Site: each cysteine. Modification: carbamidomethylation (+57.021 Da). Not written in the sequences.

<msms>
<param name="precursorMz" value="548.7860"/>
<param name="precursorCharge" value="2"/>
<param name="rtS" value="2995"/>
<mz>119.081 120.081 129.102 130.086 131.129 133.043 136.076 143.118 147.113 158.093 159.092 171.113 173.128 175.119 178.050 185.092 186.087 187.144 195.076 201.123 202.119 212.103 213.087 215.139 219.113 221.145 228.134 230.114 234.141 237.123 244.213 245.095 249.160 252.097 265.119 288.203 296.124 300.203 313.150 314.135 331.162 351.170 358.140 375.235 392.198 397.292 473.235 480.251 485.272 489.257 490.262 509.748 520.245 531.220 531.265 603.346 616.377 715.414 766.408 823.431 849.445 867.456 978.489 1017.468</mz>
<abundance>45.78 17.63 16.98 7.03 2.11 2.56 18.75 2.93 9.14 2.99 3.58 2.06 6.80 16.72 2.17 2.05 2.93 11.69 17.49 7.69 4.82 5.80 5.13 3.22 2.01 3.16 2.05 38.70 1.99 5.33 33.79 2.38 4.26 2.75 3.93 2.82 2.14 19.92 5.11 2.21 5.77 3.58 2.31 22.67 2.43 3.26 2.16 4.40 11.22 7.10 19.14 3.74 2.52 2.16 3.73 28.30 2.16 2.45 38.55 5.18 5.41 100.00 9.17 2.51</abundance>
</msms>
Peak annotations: 175.119 y1, 288.203 y2, 375.235 y3, 490.262 y4, 603.346 y5, 766.408 y6, 867.456 y7, 230.114 b2, 331.162 b3, 158.093 y1-17, 473.235 y4-17, 237.123 y4-17(2+), 849.445 y7-18, 978.489 y8-17, 489.257 y8-18(2+), 212.103 b2-18, 213.087 b2-17, 313.150 b3-18, 314.135 b3-17, 202.119 a2, 173.128 int(SI-28), 201.123 int(SI), 265.119 int(TY), 136.076 imm. Y
Peptide: TQTYLDSIR
P(correct): 99%
Other candidates: none close
Modified residues: none | Bonds covered: 7 of 8 | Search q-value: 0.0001 | Protein match: PIWI, putative (EHI_125650, C4LVV2) | Residues: 206-214 | Protein's organism: Entamoeba histolytica | Precursor neutral mass: 1095.557 Da

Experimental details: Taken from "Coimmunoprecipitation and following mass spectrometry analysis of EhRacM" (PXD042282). Organism: Entamoeba histolytica HM-1:IMSS. DSP crosslinking, anti-HA agarose immunoprecipitation, HA-peptide elution; SP3 cleanup, reduction/alkylation, on-bead trypsin digestion; nanoLC C18 reverse-phase, Orbitrap Fusion Lumos DDA with HCD; Mascot/Scaffold search. Sample conditions: strain: HM-1:IMSS; material: trophozoites; genotype: empty vector (pEhEx-HA mock); treatment: DSP crosslinking; medium: BIS medium; extract: anti-HA co-immunoprecipitation eluate. Proteolytic enzyme: trypsin. Source instrument: Orbitrap Fusion Lumos.